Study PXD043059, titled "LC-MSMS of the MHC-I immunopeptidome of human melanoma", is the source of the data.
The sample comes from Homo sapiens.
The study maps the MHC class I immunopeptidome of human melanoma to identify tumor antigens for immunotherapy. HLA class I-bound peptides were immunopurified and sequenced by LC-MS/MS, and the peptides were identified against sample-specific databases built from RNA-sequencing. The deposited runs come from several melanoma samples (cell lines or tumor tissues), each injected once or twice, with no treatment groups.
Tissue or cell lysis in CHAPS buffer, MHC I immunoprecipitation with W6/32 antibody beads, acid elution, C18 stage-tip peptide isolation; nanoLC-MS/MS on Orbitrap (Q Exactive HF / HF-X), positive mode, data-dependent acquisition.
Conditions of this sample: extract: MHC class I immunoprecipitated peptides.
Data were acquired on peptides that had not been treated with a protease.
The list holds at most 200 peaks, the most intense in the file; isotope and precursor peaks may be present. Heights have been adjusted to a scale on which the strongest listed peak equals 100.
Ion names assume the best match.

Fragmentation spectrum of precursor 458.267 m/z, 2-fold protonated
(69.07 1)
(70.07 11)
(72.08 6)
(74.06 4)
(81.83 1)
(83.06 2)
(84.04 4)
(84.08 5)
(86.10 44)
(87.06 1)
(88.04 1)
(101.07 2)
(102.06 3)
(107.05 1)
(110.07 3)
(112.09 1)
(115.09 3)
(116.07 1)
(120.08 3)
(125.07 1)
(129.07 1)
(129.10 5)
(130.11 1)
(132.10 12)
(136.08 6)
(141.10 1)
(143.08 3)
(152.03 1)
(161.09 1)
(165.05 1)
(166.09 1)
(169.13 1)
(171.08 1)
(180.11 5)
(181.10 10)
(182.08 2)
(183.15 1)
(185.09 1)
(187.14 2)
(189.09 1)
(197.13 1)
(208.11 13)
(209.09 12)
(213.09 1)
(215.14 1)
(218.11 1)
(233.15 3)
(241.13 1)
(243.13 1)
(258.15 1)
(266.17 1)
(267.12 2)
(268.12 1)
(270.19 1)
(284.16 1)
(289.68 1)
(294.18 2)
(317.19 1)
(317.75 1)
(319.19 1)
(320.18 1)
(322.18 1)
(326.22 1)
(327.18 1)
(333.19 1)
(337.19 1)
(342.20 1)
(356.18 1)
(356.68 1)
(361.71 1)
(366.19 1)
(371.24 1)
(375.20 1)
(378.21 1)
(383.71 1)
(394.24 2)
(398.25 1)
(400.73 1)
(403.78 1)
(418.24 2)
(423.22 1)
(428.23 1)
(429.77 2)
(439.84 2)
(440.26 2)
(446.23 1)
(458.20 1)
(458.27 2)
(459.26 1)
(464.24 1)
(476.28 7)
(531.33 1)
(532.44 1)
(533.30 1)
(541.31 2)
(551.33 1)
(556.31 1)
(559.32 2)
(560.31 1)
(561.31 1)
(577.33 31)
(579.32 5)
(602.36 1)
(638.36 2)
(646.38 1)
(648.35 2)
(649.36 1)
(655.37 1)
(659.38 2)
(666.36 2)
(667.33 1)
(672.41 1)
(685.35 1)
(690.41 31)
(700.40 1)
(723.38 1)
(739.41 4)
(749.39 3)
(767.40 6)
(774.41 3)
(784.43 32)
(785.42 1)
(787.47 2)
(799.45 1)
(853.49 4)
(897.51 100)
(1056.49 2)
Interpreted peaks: 132.10 = y1, 233.15 = y2, 320.18 = y3, 476.28 = y4, 577.33 = y5, 690.41 = y6, 787.47 = y7, 394.24 = y7^2+, 342.20 = b6^2+, 784.43 = b7, 215.14 = y2-18, 458.27 = y4-18, 559.32 = y5-18, 672.41 = y6-18, 208.11 = b2-18, 209.09 = b2-17, 322.18 = b3-17, 423.22 = b4-17, 579.32 = b5-17, 289.68 = b5-18^2+, 666.36 = b6-17, 333.19 = b6-18^2+, 767.40 = b7-17, 383.71 = b7-18^2+, 101.07 = a1, 161.09 = int(ST-28), 171.08 = int(ST-18), 189.09 = int(ST), 371.24 = int(ITR), 446.23 = int(TRST), 70.07 = immonium P, 74.06 = immonium T, 84.04 = immonium Q-17, 86.10 = immonium L/I, 112.09 = immonium R-17
First choice: QPITRSTL [0.99]
Molecular formula: C39H70N12O13
Intensity explained: 51%
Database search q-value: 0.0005
Neutral mass: 914.519 Da
Stretches of unproven order: none